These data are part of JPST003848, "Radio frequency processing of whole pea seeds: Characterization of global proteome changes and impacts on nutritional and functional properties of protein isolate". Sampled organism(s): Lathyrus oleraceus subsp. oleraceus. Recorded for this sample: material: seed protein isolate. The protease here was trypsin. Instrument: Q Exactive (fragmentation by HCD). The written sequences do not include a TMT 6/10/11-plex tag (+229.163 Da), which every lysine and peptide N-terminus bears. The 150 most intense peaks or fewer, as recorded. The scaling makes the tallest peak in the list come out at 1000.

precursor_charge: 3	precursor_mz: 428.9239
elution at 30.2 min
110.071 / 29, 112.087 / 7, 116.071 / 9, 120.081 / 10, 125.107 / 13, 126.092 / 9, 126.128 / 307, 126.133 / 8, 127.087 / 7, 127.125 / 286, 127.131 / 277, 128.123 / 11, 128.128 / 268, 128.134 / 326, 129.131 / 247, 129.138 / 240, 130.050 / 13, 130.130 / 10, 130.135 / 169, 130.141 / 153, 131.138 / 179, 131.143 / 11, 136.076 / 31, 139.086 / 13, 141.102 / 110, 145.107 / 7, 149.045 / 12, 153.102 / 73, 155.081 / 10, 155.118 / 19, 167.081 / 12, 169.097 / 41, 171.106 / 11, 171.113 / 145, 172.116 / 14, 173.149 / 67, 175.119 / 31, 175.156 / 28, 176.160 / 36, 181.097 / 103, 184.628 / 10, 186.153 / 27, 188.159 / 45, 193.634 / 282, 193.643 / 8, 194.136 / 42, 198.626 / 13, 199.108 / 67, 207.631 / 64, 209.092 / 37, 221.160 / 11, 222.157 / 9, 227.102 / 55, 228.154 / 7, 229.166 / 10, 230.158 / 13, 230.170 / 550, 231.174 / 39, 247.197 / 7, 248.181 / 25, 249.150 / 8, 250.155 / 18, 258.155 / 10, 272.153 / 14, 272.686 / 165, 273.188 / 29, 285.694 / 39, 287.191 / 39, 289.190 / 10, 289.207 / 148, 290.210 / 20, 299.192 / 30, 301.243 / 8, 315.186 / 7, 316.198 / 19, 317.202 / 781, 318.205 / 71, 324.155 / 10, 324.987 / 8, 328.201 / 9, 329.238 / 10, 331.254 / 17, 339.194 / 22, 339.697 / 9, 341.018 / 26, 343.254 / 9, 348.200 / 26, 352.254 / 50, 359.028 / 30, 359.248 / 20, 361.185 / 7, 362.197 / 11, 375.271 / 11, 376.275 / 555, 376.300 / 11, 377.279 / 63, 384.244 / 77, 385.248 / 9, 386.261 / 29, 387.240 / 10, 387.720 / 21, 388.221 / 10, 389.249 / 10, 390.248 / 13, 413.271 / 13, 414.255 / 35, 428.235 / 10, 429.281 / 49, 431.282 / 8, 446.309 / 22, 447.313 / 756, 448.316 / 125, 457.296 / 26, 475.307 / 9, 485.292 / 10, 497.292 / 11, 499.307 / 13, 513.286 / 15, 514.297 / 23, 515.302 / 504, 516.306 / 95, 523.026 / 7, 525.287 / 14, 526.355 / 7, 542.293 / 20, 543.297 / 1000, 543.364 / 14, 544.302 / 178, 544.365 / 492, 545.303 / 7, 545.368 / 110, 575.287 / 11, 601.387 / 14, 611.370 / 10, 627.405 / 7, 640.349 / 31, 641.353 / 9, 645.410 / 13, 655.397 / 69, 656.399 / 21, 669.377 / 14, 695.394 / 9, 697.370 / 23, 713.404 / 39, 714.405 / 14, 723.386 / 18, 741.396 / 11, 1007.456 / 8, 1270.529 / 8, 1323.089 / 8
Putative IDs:
1) SPEPTPAK [99%]
Mods: only the fixed ones; Molecular formula: C52[13C]8H99N11[15N]2O17; Error: +0.6 ppm; Explained intensity: 81%; Bond coverage: 7 of 7; Protein's organism: Pisum sativum; Observed mass: 1283.750 Da
Peak identities: 126.128 = reporter | 126.133 = reporter | 127.125 = reporter | 127.131 = reporter | 128.123 = reporter | 128.128 = reporter | 128.134 = reporter | 129.131 = reporter | 129.138 = reporter | 130.130 = reporter | 130.135 = reporter | 130.141 = reporter | 131.138 = reporter | 131.143 = reporter | 141.102 = internal-PA-CO | 169.097 = internal-PA | 171.113 = internal-PT-CO | 172.116 = internal-PT-CO iso1 | 181.097 = internal-PT-H2O | 199.108 = internal-PT | 209.092 = internal-PE-H2O | 227.102 = internal-PE | 230.170 = cleaved tag | 231.174 = cleaved tag iso1 | 272.686 = y_3(2+) | 273.188 = y_3(2+) iso1 | 289.207 = a_1 | 290.210 = a_1 iso1 | 317.202 = b_1 | 318.205 = b_1 iso1 | 324.155 = internal-PEP | 359.248 = y_1-NH3 | 376.275 = y_1 | 377.279 = y_1 iso1 | 386.261 = a_2 | 414.255 = b_2 | 447.313 = y_2 | 448.316 = y_2 iso1 | 515.302 = a_3 | 516.306 = a_3 iso1 | 525.287 = b_3-H2O | 526.355 = y_3-H2O | 543.297 = b_3 | 544.302 = b_3 iso1 | 544.365 = y_3 | 545.303 = b_3 iso2 | 545.368 = y_3 iso1 | 627.405 = y_4-H2O | 640.349 = b_4 | 641.353 = b_4 iso1 | 645.410 = y_4 | 713.404 = a_5 | 714.405 = a_5 iso1 | 723.386 = b_5-H2O | 741.396 = b_5